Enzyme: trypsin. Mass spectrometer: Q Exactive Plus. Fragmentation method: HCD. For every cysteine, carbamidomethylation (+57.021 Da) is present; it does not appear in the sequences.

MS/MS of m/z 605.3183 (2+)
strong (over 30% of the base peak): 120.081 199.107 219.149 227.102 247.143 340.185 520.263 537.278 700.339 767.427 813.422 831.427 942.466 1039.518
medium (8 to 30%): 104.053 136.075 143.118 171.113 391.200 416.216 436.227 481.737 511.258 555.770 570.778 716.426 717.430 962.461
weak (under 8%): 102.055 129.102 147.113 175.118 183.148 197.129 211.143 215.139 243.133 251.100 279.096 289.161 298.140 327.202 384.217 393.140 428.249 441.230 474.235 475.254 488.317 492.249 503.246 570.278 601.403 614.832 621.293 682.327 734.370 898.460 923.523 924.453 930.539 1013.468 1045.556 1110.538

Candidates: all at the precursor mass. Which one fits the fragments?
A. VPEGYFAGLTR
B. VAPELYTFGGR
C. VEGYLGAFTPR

Candidate B, VAPELYTFGGR. Ion matches (b and y): 3 for A, 10 for B and 2 for C.

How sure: firm, 99%
Marked peaks:
- y1, 175.118
- y3, 289.161
- y4, 436.227
- y5, 537.278
- y6, 700.339
- y7, 813.422
- y8, 942.466
- y9, 1039.518
- y9++, 520.263
- b2, 171.113
- y6-H2O, 682.327
- y8-H2O, 924.453
- y9-H2O++, 511.258
- a2, 143.118
- internal PE-CO, 199.107
- internal EL-CO, 215.139
- internal PE, 227.102
- internal EL, 243.133
- internal APE, 298.140
- internal PEL, 340.185
- internal PELY, 503.246
- immonium E, 102.055
- immonium F, 120.081
- immonium Y, 136.075